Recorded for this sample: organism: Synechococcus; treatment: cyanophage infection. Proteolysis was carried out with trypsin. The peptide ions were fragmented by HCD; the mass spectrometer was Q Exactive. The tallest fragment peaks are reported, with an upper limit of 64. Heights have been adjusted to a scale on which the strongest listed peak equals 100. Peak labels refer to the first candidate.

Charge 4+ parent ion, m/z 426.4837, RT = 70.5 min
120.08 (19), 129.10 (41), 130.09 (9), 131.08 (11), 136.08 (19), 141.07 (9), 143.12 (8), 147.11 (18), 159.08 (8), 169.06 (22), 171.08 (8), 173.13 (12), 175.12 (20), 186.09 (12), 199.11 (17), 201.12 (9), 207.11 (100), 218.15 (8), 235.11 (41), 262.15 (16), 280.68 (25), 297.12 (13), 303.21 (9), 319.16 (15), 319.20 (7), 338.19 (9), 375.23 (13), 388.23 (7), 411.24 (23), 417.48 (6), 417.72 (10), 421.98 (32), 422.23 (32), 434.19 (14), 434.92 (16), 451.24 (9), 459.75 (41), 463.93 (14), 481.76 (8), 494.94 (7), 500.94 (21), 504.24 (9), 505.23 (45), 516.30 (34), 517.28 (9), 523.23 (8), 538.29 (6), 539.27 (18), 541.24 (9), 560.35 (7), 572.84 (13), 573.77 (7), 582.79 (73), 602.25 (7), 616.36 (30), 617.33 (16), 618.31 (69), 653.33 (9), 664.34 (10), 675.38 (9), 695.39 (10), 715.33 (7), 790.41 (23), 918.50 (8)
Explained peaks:
169.06,b2-17
175.12,y1
186.09,b2
280.68,y5^2+
297.12,b3-17
303.21,y2
338.19,y6^2+
411.24,y11^3+
421.98,parent-18^4+
422.23,parent-17^4+
434.92,y12^3+
451.24,y8-17^2+
459.75,y8^2+
463.93,y13^3+
516.30,y9^2+
541.24,b6-18
560.35,y5
572.84,y10^2+
616.36,y11^2+
675.38,y6
695.39,y13^2+
790.41,y7
918.50,y8
Candidate sequences:
  QGQSASLIKDDGSIKR (0.99)
Mods: none
Chemical formula: C70H123N23O26
Precursor error: +2.8 ppm
Share of listed intensity explained: 36%
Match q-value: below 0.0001
Precursor neutral mass: 1701.906 Da
Order not shown by the fragments: Q1-G2, G12-I14